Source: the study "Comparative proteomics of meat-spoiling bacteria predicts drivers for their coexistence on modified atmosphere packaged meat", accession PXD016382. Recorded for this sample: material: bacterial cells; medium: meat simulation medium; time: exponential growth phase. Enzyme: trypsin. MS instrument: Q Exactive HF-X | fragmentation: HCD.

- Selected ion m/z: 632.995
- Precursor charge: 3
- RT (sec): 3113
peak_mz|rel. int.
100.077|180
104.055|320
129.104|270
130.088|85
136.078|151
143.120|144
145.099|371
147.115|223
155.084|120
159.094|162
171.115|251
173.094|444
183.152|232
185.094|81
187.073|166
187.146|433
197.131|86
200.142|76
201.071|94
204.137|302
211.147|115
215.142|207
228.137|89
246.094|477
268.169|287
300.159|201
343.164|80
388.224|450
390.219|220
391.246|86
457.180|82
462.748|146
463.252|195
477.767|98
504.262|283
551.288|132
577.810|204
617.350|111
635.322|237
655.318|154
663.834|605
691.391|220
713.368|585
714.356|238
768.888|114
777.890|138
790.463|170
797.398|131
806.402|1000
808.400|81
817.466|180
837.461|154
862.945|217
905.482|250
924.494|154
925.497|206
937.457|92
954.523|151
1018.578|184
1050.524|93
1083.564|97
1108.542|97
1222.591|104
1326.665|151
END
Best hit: ATIGEVGN[+0.9840]AEHSLINWGK (0.99)
Modified residues: deamidation on N8 | Theoretical neutral mass: 1895.9377 Da | Matched intensity: 64% | Cleavages seen: 15 of 17 | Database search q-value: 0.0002 | Protein's organism: Leuconostoc gelidum | Neutral mass: 1895.963 Da | Order not shown by the fragments: A1-T2, S12-L13
Peak identities:
ion	m/z
y1-H2O	129.104
y1-NH3	130.088
internal IG-CO	143.120
a2	145.099
y1	147.115
b2-H2O	155.084
Imm-W	159.094
internal IG	171.115
b2	173.094
internal GE	187.073
internal TI-CO	187.146
internal TI-H2O	197.131
internal IN-CO	200.142
y2	204.137
internal TI	215.142
internal IN	228.137
b3-H2O	268.169
internal IGE	300.159
internal GEVG	343.164
y3	390.219
y8++	477.767
y4	504.262
y10++	577.810
y5	617.350
y11++	635.322
y12-NH3++	655.318
y12++	663.834
y13++	713.368
y14-H2O++	768.888
y14++	777.890
y15-H2O++	797.398
y15++	806.402
y7	817.466
y16++	862.945
y8	954.523
y9	1083.564
y12	1326.665